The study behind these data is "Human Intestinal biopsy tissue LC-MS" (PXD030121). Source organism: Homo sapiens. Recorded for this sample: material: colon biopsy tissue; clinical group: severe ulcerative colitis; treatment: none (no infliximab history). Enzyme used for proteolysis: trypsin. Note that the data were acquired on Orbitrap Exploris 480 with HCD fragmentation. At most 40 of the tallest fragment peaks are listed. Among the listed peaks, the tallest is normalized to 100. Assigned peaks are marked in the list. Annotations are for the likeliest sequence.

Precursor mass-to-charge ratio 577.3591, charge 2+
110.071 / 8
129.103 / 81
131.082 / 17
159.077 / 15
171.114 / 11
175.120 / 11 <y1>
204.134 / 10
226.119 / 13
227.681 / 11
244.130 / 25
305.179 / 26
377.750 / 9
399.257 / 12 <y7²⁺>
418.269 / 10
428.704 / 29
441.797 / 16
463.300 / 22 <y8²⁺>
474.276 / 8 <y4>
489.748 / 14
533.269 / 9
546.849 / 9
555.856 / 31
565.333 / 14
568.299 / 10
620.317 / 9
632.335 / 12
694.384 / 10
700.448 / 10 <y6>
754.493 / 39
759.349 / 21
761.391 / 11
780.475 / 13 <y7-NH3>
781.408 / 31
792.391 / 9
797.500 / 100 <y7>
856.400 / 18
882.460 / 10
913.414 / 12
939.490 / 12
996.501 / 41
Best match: IDKPILK[+43.0058]AGR
Certainty: very likely, 85%
Formula: C51H92N16O14; Calculated monoisotopic mass: 1152.6979 Da; Precursor error: +5.0 ppm; Share of listed intensity explained: 23%; Bonds covered: 5 of 9; Source protein: Large ribosomal subunit protein uL2 (RPL8, P62917); Location: 175-184; Observed mass: 1152.704 Da; Order taken from the database: I1-D2, K7-G9